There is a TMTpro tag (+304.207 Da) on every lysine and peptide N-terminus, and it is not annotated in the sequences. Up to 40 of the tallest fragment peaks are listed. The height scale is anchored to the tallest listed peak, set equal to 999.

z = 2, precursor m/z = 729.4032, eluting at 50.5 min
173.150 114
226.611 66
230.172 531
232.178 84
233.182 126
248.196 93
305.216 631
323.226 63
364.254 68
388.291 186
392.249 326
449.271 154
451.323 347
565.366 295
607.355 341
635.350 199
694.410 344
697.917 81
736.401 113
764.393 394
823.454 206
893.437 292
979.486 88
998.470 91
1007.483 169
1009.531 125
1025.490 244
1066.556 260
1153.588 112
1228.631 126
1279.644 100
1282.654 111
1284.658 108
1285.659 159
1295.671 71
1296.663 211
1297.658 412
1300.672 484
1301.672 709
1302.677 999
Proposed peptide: SGWEENK (confident, 99%)
Modified residues: only the fixed ones; Monoisotopic mass: 1456.7807 Da; Mass error: +7.6 ppm; Bond coverage: 6 of 6; Protein: Pre-mRNA cleavage complex 2 protein Pcf11 (Pcf11, G3X9Z4); Location: 600-606; Organism: Mus musculus; Precursor neutral mass: 1456.792 Da
Peaks accounted for: 305.216 cleaved tag | 364.254 a1 | 392.249 b1 | 449.271 b2 | 451.323 y1 | 565.366 y2 | 607.355 a3 | 635.350 b3 | 694.410 y3 | 736.401 a4 | 764.393 b4 | 823.454 y4 | 893.437 b5 | 979.486 a6 | 1007.483 b6 | 1009.531 y5 | 1066.556 y6

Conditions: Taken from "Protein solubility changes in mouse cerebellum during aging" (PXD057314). Source organism: Mus musculus. Sample details: run type: fraction series; material: cerebellum; fraction: 64. Digested with trypsin. MS instrument: Orbitrap Exploris 480 | fragmentation: HCD.